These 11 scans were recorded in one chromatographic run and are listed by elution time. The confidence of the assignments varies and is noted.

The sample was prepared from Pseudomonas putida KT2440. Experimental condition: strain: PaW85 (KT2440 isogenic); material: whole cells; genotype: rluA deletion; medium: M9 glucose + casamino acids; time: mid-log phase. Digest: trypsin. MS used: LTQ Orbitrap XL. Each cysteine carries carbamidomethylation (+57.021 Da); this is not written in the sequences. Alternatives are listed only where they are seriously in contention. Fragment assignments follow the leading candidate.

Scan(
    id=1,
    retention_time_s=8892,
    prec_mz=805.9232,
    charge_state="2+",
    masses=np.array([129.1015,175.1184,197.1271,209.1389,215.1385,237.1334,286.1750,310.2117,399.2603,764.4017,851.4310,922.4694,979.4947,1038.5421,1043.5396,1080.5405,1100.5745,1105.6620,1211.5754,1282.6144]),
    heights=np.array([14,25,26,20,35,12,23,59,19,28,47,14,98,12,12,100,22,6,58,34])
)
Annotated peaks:
m/z 175.1184: y1 +R
m/z 764.4017: y7
m/z 851.4310: y8 +S
m/z 922.4694: y9 +A
m/z 979.4947: y10 +G
m/z 1080.5405: y11 +T
m/z 1211.5754: y12 +M
m/z 1282.6144: y13 +A
m/z 215.1385: b2 +IT
m/z 399.2603: b4 +LA
m/z 197.1271: b2-H2O
m/z 310.2117: b3-H2O
m/z 286.1750: internal-TLA
Match: ITLAMTGASGAQYGLR picked at isotope +1
Reliability: 99%
PTMs: none | Share of listed intensity explained: 85% | Cleavages seen: 9 of 15 | Precursor neutral mass: 1609.832 Da (M+1 peak) | Stretches of unproven order: I1-T2, G10-L15

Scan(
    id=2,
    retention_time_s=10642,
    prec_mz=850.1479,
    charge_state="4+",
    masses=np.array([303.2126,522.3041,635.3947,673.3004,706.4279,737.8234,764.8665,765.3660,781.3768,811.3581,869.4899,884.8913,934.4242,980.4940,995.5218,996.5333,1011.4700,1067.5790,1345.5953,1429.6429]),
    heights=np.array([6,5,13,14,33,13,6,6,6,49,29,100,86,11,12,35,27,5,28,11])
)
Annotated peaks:
m/z 303.2126: y2 +RK
m/z 781.3768: y6
m/z 1011.4700: y8 +TE
m/z 1345.5953: y11 +GNY
m/z 673.3004: y11++
m/z 737.8234: y12++ +E
m/z 811.3581: y13++ +F
m/z 884.8913: y14++ +F
m/z 934.4242: y15++ +V
m/z 522.3041: b5
m/z 635.3947: b6 +L
m/z 706.4279: b7 +A
m/z 869.4899: b8 +Y
m/z 1429.6429: b13
m/z 764.8665: b14++ +V
m/z 765.3660: b14++ 13C
Match: VATHILAYEDDSNVVFFEGNYTEYEADRK picked at isotope +2
Reliability: 90%
PTMs: none | Share of listed intensity explained: 87% | Cleavages seen: 13 of 28 | Precursor neutral mass: 3396.562 Da (M+2 peak) | Stretches of unproven order: V1-I5, E9-N13, G19-Y21, T22-E23, Y24-D27, R28-K29

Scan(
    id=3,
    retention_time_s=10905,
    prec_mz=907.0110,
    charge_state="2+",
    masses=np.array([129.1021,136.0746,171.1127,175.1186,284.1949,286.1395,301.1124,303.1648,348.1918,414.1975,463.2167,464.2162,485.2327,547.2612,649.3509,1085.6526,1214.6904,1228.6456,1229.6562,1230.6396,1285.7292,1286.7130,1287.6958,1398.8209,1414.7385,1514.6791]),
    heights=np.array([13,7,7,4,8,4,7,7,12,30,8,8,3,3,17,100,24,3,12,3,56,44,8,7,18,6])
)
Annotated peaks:
m/z 649.3509: y6
m/z 1085.6526: y10
m/z 1214.6904: y11 +E
m/z 1285.7292: y12 +A
m/z 1398.8209: y13 +L
m/z 171.1127: b2 +IG
m/z 286.1395: b3 +D
m/z 414.1975: b4 +Q
m/z 129.1021: y1-H2O
m/z 301.1124: internal-GDQ
Match: IGDQLAEPLLINTSLSK picked at isotope +1
Reliability: 90%
PTMs: none | Share of listed intensity explained: 63% | Cleavages seen: 7 of 16 | Precursor neutral mass: 1812.007 Da (M+1 peak) | Stretches of unproven order: I1-G2, P8-I11, N12-K17

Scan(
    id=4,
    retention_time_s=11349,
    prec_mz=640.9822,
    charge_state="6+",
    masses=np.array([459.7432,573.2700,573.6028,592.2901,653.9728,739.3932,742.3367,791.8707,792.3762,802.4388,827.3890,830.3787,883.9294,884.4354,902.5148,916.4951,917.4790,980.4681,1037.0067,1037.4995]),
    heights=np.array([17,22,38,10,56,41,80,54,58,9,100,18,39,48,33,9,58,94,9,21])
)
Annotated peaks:
m/z 742.3367: y12++
m/z 791.8707: y13++ +V
m/z 827.3890: y14++ +A
m/z 883.9294: y15++ +L
m/z 980.4681: b17++
m/z 653.9728: b17+++
m/z 1037.0067: b18++ +L
m/z 792.3762: y13++ 13C
m/z 884.4354: y15++ 13C
m/z 1037.4995: b18++ 13C
Match: VKAQDRDGKPFELECEGLLAVCVQHEFDHLNGK picked at isotope +2
Reliability: 55%
Other possibilities: VKAQ(+0.98)DRDGKPFELECEGLLAVCVQHEFDHLNGK picked at isotope +1 (5%); anything else (40%)
Precursor neutral mass: 3839.850 Da (M+2 peak)

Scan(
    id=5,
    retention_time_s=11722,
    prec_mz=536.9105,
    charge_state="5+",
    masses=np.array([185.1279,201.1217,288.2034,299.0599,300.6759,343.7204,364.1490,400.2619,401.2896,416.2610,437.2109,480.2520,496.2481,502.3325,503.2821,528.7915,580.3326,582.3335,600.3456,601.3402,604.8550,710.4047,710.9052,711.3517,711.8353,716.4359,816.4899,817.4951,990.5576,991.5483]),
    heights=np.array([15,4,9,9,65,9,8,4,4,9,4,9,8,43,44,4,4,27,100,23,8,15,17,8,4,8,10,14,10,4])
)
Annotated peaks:
m/z 288.2034: y2 +IR
m/z 416.2610: y3 +Q
m/z 600.3456: y5 +PS
m/z 300.6759: y5++
m/z 343.7204: b6++
m/z 400.2619: b7++ +L
m/z 990.5576: b18++
m/z 582.3335: y5-H2O
m/z 185.1279: internal-LA
m/z 437.2109: internal-HGIE
Match: KPLPHLLATTNMILHGIEVPSQIR picked at isotope +2
Reliability: 90%
PTMs: none | Share of listed intensity explained: 51% | Cleavages seen: 6 of 23 | Precursor neutral mass: 2679.516 Da (M+2 peak) | Stretches of unproven order: K1-L6, A8-E18, P20-S21, I23-R24

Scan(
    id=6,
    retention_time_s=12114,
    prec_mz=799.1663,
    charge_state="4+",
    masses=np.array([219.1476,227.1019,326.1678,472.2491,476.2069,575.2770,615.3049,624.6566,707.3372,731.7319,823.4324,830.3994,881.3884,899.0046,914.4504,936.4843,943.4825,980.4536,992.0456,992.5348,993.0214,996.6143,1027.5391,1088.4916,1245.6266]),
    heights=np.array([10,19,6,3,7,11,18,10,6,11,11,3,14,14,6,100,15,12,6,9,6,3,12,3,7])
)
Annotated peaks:
m/z 1245.6266: y11
m/z 823.4324: y15++
m/z 936.4843: y17++ +PE
m/z 624.6566: y17+++
m/z 993.0214: y18++ +I
m/z 476.2069: b4
m/z 575.2770: b5 +V
m/z 830.3994: b8 +PTG
m/z 943.4825: b9 +I
m/z 219.1476: a2
m/z 227.1019: internal-PE
Match: FVNDVPTGIYTIPEISSIGKNEQELTQAK picked at isotope +2
Reliability: 90%
PTMs: none | Share of listed intensity explained: 62% | Cleavages seen: 8 of 28 | Precursor neutral mass: 3192.636 Da (M+2 peak) | Stretches of unproven order: F1-D4, P6-G8, Y10-T11, P13-E14, I15-I18, G19-K29

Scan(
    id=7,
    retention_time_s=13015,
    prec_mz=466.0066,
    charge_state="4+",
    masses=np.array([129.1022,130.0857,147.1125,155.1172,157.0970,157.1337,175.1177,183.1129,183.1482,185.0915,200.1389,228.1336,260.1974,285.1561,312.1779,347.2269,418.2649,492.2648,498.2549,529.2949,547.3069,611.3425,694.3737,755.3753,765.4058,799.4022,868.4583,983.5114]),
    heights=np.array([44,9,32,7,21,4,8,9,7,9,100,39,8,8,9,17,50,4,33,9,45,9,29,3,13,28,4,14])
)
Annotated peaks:
m/z 147.1125: y1 +K
m/z 260.1974: y2 +L
m/z 347.2269: y3 +S
m/z 418.2649: y4 +A
m/z 547.3069: y5 +E
m/z 694.3737: y6 +F
m/z 765.4058: y7 +A
m/z 228.1336: b2 +NL
m/z 285.1561: b3 +G
m/z 129.1022: y1-H2O
m/z 130.0857: y1-NH3
m/z 529.2949: y5-H2O
m/z 200.1389: a2
m/z 157.0970: internal-GV
Match: NLGVGFAHSVIAFEASLK picked at isotope +1
Reliability: 99%
PTMs: none | Share of listed intensity explained: 74% | Cleavages seen: 9 of 17 | Precursor neutral mass: 1859.997 Da (M+1 peak) | Stretches of unproven order: N1-L2, V4-I11

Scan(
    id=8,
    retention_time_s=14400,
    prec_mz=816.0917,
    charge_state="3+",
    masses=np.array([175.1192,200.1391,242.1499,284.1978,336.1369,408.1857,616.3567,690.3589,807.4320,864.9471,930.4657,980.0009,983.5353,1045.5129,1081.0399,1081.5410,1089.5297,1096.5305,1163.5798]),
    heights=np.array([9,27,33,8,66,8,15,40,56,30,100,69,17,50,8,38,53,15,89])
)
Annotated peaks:
m/z 175.1192: y1 +R
m/z 616.3567: y5
m/z 807.4320: y15++
m/z 864.9471: y16++ +D
m/z 930.4657: y17++ +M
m/z 980.0009: y18++ +V
m/z 1045.5129: y19++ +M
m/z 1081.0399: y20++ +A
m/z 284.1978: b3 +LGL
m/z 242.1499: internal-GLA
m/z 1081.5410: y20++ 13C
Match: LGLAMVMDGNELVGIVTDGDLRR picked at isotope +2
Reliability: 90%
PTMs: none | Share of listed intensity explained: 57% | Cleavages seen: 8 of 22 | Precursor neutral mass: 2445.253 Da (M+2 peak) | Stretches of unproven order: L1-L3, G9-D18, G19-R22

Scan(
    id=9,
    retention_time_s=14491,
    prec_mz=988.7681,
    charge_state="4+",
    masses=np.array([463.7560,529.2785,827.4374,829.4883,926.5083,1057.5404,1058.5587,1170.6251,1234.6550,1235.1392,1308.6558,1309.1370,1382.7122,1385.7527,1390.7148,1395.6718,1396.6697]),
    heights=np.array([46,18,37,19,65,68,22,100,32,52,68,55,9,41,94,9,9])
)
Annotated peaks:
m/z 829.4883: y7
m/z 1385.7527: y13
m/z 1234.6550: y23++
m/z 1390.7148: y26++ +PNT
m/z 827.4374: b9
m/z 926.5083: b10 +V
m/z 463.7560: b10++
m/z 1057.5404: b11 +M
m/z 529.2785: b11++
m/z 1170.6251: b12 +L
Match: GIGRGDTVAVMLPNTPTMLEAHFGVPMTGAVLNTLNVR picked at isotope +2
Reliability: 55%
Other possibilities: anything else (45%)
Precursor neutral mass: 3951.043 Da (M+2 peak)

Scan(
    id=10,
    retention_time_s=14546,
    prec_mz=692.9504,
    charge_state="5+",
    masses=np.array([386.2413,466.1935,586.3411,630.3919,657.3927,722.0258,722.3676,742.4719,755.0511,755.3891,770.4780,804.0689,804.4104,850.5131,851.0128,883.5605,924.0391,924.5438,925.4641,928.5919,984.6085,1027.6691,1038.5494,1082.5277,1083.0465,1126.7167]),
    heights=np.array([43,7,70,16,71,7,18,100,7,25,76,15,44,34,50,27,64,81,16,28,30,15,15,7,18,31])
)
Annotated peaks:
m/z 925.4641: y8
m/z 1038.5494: y9 +L
m/z 1082.5277: y18++
m/z 722.0258: y18+++
m/z 755.0511: y19+++ +V
m/z 804.0689: y20+++ +F
m/z 755.3891: y19+++ 13C
m/z 804.4104: y20+++ 13C
Match: AALNSMINSFFVEQQRPDLCVLAMHPGWVK picked at isotope +2
Reliability: 55%
Other possibilities: anything else (45%)
Precursor neutral mass: 3459.716 Da (M+2 peak)

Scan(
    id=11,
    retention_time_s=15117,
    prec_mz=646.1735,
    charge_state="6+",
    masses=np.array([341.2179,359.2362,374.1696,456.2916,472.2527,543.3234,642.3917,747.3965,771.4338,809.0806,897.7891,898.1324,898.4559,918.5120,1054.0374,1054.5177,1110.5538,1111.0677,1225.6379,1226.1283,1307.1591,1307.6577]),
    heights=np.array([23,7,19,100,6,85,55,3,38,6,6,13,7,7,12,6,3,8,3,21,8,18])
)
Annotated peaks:
m/z 359.2362: y3 +LAR
m/z 456.2916: y4 +P
m/z 543.3234: y5 +S
m/z 642.3917: y6 +V
m/z 771.4338: y7 +E
m/z 1307.6577: y11
m/z 341.2179: b3 +LQV
m/z 472.2527: b4 +M
m/z 897.7891: b22+++
m/z 374.1696: internal-PFE
Match: LQVMIFEELVEHKLEQPHFITEYPFEVSPLAR picked at isotope +3
Reliability: 90%
PTMs: none | Share of listed intensity explained: 79% | Cleavages seen: 9 of 31 | Precursor neutral mass: 3870.997 Da (M+3 peak) | Stretches of unproven order: L1-V3, I5-T21, Y23-F25, L30-R32